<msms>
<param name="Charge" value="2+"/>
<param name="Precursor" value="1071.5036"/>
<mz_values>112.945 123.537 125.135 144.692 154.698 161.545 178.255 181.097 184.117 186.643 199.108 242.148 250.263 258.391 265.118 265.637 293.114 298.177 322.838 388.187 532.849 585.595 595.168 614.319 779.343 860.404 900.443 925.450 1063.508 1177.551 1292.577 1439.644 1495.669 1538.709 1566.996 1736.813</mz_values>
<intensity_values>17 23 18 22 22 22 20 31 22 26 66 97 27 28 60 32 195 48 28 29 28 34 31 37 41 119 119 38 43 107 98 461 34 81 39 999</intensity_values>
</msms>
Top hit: EYIPTVFDNYSAQSAVDGR[Label:13C(6)15N(4)]
P(correct): 99%
Mods: a heavy SILAC label on R19
Molecular formula: C88[13C]6H138N20[15N]4O33
Calculated mass: 2140.9941 Da
Matched intensity: 84%
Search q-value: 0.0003
From protein: Rho-related GTP-binding protein RhoG (RHOG, P84095)
Residues: 31-49
Species: Homo sapiens
Neutral mass: 2140.993 Da
Stretches of unproven order: E1-Y2, P4-T5, S11-Q13, S14-D17, G18-R19
Ions assigned: int. PT-H2O = 181.097, int. PT = 199.108, y2 = 242.148, a2 = 265.118, b2 = 293.114, int. PTV = 298.177, b3-H2O = 388.187, y6 = 614.319, y16-NH3^2 = 860.404, y9 = 900.443, y17^2 = 925.450, y10 = 1063.508, y11 = 1177.551, y12 = 1292.577, y13 = 1439.644, y14 = 1538.709, y16 = 1736.813

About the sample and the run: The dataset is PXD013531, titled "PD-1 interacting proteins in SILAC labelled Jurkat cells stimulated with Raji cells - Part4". The origin of the sample is Homo sapiens. Sample details: strain: Jurkat T cells with heavy-labelled Raji B cells; material: PD-1-OST affinity-purified complexes from cell lysate; extract: Strep-Tactin affinity purification. The proteins underwent trypsin digestion. The instrument in this experiment was Orbitrap Fusion Lumos. Where isotope peaks gave a fragment's charge, it was converted to its singly charged m/z.